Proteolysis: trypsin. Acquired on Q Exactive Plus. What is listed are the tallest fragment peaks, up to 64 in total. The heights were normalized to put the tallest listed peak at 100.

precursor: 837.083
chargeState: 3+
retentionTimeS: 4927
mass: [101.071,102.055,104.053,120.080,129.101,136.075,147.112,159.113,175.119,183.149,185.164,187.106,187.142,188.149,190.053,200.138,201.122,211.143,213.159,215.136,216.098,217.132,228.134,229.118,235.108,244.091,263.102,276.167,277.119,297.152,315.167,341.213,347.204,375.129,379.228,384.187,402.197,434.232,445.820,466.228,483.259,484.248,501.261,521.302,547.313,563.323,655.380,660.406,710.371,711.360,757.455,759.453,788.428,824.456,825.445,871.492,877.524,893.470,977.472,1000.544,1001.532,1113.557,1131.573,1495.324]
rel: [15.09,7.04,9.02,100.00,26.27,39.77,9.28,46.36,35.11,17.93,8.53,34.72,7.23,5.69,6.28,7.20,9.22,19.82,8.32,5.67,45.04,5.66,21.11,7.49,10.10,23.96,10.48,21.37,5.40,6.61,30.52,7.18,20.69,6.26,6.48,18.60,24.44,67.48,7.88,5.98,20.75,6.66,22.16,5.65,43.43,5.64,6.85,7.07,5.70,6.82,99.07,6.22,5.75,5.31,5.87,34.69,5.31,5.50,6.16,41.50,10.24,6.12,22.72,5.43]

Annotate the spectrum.
175.119: y1 +R; 276.167: y2 +T; 347.204: y3 +A; 434.232: y4 +S; 547.313: y5 +L; 660.406: y6 +L; 757.455: y7 +P; 379.228: y7++; 871.492: y8 +N; 1000.544: y9 +E; 1131.573: y10 +M; 187.106: b2 +SV; 402.197: b4 +SQ; 501.261: b5 +V; 1113.557: y10-H2O; 384.187: b4-H2O; 483.259: b5-H2O; 484.248: b5-NH3; 710.371: b7-H2O; 711.360: b7-NH3; 824.456: b8-NH3; 159.113: a2; 183.149: internal PL-CO; 185.164: internal VL-CO; 200.138: internal QV-CO; 201.122: internal LS; 211.143: internal PL; 213.159: internal VL; 216.098: internal SQ; 228.134: internal QV; 244.091: internal DQ; 297.152: internal VSQ-H2O; 315.167: internal VSQ; 341.213: internal QVL; 375.129: internal MEN; 101.071: Q immonium; 102.055: E immonium; 104.053: M immonium; 120.080: F immonium

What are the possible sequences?
#1 SVSQVLNLM[Oxidation]DQFMENPLLSATR (prob. 0.95)

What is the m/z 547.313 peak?
m/z 547.313 is labelled y5, which refers to the last 5 residues (LSATR), charge 1+.

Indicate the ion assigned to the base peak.
The peak at m/z 120.080 belongs to F immonium, i.e. the immonium ion of phenylalanine.